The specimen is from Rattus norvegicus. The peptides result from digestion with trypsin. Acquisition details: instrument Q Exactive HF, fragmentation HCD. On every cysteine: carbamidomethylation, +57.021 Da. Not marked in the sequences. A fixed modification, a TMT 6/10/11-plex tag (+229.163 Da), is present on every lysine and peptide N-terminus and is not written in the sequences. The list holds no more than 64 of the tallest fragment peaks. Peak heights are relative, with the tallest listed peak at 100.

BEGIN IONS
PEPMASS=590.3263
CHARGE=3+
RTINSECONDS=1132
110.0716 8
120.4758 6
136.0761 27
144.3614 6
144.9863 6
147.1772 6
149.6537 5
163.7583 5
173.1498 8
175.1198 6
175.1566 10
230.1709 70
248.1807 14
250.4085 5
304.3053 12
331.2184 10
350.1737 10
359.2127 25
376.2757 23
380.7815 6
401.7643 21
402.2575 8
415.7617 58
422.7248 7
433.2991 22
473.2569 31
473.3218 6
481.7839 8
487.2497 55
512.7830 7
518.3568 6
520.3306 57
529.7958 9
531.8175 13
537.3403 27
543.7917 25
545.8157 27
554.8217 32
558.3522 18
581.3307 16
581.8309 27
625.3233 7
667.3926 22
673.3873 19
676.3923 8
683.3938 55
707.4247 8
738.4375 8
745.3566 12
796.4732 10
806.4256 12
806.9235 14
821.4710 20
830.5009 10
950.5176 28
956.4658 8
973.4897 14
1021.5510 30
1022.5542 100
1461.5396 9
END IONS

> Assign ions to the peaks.
230.1709 cleaved tag | 520.3306 y3 | 487.2497 b6++ | 683.3938 y4 | 1021.5510 y7-H2O | 136.0761 immonium Y | 543.7917 b7++ | 376.2757 y1 | 433.2991 y2 | 973.4897 b6 | 796.4732 y5 | 956.4658 b6-NH3 | 625.3233 b8++ | 422.7248 b5++

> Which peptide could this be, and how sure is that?
RENTNEIYSGK (prob. 0.99)

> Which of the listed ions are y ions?
y1, y2, y3, y4 and y5.

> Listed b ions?
b5, b6, b7 and b8.

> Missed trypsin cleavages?
1, C-terminal to R1.